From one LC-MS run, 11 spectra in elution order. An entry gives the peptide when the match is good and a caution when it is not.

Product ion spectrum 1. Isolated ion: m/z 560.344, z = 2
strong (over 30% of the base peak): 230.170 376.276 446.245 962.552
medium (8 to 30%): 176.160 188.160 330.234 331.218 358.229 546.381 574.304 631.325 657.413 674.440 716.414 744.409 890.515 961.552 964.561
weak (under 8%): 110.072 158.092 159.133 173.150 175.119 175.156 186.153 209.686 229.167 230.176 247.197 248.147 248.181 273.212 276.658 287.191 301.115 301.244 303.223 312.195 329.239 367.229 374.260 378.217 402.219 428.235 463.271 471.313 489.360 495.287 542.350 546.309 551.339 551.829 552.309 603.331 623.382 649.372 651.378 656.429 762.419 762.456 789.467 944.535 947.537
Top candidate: (+229.16)-SEAGGLK(+229.16) - 40%; else anything else - 60%
Measured neutral mass: 1118.673 Da
Assignments: {"y1": 376.28, "y2": 489.36, "y3": 546.38, "y5": 674.44, "b2": 446.25, "b4": 574.30, "b5": 631.33, "b6": 744.41, "y5-NH3": 657.41, "b2-H2O": 428.24, "a4": 546.31, "a5": 603.33, "a6": 716.41, "precursor-H2O(2+)": 551.34, "precursor-NH3(2+)": 551.83, "tag ion": 230.17}

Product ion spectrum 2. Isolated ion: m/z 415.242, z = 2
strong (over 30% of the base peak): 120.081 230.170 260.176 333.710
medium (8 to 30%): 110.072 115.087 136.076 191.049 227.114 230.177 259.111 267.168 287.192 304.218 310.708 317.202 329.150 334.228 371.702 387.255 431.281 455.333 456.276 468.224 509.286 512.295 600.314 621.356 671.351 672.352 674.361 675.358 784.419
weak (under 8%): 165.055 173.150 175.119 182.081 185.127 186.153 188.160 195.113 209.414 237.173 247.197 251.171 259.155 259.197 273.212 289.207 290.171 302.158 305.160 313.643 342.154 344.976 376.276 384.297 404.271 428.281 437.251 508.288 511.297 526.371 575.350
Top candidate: unidentified
Measured neutral mass: 828.469 Da

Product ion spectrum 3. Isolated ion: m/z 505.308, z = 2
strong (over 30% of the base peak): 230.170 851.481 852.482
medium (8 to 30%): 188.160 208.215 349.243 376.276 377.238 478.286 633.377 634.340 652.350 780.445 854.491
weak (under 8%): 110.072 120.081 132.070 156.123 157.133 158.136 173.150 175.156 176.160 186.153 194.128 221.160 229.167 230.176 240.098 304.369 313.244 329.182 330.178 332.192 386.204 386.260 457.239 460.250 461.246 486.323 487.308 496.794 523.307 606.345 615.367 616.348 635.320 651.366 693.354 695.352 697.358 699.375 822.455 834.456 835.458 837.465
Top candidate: none found
Measured neutral mass: 1008.601 Da

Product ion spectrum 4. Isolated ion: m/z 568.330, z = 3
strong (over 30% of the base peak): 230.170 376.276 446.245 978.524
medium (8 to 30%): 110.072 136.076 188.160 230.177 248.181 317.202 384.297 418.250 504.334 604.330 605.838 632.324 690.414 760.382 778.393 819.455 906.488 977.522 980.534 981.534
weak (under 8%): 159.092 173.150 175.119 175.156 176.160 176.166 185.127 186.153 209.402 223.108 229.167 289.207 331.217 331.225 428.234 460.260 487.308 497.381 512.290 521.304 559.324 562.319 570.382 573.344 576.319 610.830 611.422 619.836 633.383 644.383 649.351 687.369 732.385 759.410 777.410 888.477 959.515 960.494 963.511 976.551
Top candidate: none found
Measured neutral mass: 1701.968 Da

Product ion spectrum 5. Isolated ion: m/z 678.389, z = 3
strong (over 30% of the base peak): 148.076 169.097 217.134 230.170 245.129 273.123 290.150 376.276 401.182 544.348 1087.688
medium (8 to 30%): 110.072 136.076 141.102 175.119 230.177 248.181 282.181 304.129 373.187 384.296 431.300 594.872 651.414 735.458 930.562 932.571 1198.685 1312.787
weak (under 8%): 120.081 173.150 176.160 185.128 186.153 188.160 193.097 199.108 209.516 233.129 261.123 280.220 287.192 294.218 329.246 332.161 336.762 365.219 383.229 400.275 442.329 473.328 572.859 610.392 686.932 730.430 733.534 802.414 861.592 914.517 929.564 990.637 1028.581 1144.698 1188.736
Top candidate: none found
Measured neutral mass: 2032.145 Da

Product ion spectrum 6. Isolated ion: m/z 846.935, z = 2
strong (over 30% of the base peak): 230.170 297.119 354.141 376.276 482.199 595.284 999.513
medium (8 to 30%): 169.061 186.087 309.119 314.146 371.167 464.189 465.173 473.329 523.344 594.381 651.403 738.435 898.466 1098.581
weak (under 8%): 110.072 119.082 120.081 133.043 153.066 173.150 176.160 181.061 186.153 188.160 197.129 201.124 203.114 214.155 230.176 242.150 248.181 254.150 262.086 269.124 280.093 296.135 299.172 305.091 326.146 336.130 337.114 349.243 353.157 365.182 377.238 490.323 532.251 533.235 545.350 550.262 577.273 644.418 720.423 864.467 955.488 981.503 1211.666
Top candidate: unidentified
Measured neutral mass: 1691.855 Da

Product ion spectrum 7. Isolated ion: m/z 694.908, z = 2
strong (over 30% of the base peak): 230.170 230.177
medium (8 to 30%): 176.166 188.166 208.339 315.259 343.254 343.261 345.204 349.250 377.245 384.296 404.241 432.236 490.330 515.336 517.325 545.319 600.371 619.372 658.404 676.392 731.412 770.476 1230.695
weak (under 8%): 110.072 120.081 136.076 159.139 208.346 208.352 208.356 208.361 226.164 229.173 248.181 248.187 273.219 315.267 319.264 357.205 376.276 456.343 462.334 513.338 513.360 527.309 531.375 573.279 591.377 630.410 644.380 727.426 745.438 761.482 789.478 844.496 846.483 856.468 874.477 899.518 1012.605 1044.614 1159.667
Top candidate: no confident match
Measured neutral mass: 1387.801 Da

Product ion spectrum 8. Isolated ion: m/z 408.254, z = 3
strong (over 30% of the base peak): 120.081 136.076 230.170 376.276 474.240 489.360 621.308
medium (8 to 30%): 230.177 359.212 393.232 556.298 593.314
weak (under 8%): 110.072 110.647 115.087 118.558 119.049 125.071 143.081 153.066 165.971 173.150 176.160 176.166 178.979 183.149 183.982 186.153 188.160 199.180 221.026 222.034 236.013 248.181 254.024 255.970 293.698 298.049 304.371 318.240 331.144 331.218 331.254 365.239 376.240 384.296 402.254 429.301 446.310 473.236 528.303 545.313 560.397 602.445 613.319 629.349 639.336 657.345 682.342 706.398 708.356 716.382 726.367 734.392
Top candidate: none found
Measured neutral mass: 1221.740 Da

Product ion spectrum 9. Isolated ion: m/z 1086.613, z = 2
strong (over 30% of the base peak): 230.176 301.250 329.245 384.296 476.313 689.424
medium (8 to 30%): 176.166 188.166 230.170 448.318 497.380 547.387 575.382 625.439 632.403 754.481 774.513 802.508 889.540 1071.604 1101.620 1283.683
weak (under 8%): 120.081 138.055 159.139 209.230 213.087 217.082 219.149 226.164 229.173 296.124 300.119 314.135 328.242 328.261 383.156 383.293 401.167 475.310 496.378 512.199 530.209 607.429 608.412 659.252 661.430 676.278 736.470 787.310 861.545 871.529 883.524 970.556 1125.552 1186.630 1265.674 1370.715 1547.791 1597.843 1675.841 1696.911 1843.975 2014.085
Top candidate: no peptide assigned
Measured neutral mass: 2171.211 Da

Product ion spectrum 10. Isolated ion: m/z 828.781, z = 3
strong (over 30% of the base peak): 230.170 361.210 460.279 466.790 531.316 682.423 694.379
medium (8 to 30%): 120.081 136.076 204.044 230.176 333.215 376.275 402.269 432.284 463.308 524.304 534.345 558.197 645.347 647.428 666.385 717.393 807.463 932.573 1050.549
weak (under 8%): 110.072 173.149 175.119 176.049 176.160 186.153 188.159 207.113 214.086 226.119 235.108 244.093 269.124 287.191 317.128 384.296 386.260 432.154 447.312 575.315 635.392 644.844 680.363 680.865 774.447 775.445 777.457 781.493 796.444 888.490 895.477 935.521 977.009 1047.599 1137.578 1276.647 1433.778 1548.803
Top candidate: no reliable match
Measured neutral mass: 2483.321 Da

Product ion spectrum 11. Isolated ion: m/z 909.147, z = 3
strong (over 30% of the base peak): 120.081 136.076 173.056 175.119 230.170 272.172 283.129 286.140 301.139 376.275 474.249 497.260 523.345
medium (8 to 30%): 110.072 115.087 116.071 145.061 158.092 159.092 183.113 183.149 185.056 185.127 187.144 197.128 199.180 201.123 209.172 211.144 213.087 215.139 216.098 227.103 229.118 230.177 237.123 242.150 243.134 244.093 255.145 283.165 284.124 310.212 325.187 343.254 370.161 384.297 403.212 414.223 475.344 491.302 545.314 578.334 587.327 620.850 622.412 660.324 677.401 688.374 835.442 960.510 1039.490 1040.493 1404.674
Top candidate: no confident match
Measured neutral mass: 2724.419 Da

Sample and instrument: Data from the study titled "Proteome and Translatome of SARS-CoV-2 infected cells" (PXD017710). Sample: Homo sapiens. Experimental condition: run type: fraction series; material: cells; fraction: 4. Protease used: trypsin. Instrument and fragmentation method: Q Exactive HF, HCD.